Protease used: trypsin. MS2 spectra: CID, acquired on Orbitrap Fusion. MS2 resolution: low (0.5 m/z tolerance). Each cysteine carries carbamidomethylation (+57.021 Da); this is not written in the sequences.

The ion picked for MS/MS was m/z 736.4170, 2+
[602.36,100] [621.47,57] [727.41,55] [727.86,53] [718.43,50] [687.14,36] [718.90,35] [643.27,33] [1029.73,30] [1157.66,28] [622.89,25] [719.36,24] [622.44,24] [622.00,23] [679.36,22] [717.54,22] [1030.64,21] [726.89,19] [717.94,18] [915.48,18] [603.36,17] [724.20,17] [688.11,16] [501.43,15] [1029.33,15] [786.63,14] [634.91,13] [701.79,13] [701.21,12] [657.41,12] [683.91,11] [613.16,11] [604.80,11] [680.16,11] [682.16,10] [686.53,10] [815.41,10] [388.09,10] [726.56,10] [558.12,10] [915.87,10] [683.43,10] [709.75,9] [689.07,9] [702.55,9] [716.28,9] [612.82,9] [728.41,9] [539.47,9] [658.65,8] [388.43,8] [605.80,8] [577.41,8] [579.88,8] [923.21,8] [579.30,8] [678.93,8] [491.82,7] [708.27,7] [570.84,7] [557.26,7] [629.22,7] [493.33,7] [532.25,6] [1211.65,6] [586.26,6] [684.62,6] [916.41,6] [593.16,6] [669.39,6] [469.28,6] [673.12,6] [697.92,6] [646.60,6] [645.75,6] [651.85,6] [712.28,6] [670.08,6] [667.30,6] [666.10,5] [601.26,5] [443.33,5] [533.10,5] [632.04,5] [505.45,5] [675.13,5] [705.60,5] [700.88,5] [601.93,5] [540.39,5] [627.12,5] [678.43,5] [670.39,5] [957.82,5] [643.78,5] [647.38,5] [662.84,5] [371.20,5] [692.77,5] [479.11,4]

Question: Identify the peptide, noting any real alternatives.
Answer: VSKKNEEGVIVNR (high)

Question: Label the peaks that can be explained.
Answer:
y3-NH3+ 371.20
y3+ 388.09
b4+ 443.33
y4+ 501.43
b5-H2O+ 539.47
b5+ 557.26
y11++ 643.27
y6+ 657.41
b6-NH3+ 669.39
b6+ 686.53
y12++ 687.14
precursor-H2O++ 727.41
y7+ 786.63
b7+ 815.41
y8+ 915.48
y9+ 1029.73
y9+ 13C 1030.64
y10+ 1157.66

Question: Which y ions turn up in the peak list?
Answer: y3, y4, y6, y7, y8, y9, y10, y11 and y12.

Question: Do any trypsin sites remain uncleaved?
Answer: 2, C-terminal to K3 and K4.